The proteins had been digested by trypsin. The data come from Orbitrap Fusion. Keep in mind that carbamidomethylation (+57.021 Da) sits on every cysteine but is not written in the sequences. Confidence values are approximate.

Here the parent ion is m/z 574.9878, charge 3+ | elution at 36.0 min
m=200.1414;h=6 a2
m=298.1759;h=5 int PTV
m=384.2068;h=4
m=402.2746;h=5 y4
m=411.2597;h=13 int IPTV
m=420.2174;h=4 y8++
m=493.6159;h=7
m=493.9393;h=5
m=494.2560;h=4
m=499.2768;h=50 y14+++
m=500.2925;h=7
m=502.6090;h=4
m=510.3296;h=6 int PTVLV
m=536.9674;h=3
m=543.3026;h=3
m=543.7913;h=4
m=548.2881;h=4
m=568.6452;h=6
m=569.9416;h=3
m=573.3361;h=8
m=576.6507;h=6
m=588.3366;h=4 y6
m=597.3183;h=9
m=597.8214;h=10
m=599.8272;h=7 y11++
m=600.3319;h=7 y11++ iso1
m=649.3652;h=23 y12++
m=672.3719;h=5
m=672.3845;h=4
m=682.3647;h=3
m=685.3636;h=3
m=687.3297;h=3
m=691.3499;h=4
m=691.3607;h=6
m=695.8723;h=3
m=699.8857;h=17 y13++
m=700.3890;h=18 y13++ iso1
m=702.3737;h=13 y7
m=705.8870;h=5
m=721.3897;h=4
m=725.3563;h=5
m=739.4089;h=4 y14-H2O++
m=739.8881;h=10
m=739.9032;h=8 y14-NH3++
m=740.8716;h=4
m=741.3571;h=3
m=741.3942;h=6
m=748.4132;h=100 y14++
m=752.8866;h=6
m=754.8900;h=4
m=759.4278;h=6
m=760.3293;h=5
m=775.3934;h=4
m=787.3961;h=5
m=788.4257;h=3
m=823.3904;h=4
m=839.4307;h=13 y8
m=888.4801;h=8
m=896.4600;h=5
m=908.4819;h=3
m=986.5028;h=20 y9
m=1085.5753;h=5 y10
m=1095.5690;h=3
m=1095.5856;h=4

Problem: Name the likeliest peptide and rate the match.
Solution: NIPTVLVFHNGEVVGK
Match confidence: confident
Other possibilities: nothing close